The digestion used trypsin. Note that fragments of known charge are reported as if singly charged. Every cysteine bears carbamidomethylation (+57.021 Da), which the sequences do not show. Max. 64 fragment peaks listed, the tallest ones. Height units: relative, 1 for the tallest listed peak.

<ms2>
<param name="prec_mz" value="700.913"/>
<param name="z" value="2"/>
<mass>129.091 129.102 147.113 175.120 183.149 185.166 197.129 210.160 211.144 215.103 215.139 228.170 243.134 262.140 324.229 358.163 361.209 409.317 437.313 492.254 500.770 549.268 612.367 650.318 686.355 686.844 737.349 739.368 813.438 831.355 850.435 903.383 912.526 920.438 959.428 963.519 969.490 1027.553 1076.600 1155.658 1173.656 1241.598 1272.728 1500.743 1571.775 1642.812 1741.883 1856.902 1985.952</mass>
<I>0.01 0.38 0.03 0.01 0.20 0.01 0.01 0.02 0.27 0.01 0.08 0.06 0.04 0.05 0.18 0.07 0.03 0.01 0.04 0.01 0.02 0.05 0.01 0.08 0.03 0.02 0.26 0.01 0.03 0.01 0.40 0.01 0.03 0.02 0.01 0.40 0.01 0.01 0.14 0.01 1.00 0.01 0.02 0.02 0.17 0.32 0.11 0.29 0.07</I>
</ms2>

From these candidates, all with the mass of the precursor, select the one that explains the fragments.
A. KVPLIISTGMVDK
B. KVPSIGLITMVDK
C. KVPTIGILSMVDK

Select A (KVPLIISTGMVDK). Matched b and y ions stand at 13 for A, 8 for B and 8 for C.

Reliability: very high, 99%
Ions assigned:
147.113: y1
262.140: y2
361.209: y3
492.254: y4
549.268: y5
650.318: y6
737.349: y7
850.435: y8
963.519: y9
1076.600: y10
1173.656: y11
1272.728: y12
228.170: b2
129.102: y1-H2O
1155.658: y11-H2O
210.160: b2-H2O
211.144: b2-NH3
324.229: b6-NH3²⁺
197.129: internal VP
215.103: internal VD
437.313: internal PLII